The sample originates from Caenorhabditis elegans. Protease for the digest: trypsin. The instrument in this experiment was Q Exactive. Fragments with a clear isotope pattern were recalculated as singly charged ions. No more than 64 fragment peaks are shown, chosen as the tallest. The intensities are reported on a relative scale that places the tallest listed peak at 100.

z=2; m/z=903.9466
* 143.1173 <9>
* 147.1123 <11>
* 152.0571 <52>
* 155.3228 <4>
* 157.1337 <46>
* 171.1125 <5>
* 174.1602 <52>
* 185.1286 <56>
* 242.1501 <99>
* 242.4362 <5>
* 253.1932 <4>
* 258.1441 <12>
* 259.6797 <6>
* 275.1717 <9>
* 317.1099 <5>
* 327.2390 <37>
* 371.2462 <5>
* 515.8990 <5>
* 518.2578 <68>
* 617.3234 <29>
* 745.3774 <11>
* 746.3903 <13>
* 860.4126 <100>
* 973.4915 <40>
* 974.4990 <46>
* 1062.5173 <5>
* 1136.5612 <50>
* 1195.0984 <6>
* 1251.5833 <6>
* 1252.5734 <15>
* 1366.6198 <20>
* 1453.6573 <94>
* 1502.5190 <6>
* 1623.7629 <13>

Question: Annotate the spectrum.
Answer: [(147.1123, "y1"), (275.1717, "y2"), (518.2578, "y4"), (617.3234, "y5"), (745.3774, "y6"), (860.4126, "y7"), (973.4915, "y8"), (1136.5612, "y9"), (1251.5833, "y10"), (185.1286, "b2"), (242.1501, "b3"), (1062.5173, "b10"), (258.1441, "y2-NH3"), (157.1337, "a2"), (143.1173, "internal-LG-CO"), (171.1125, "internal-LG"), (317.1099, "internal-SND"), (974.4990, "y8 iso1")]

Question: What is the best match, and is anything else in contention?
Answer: ALGLSNDYIDQVNEQK
Confidence: 99%
Not ruled out: none in contention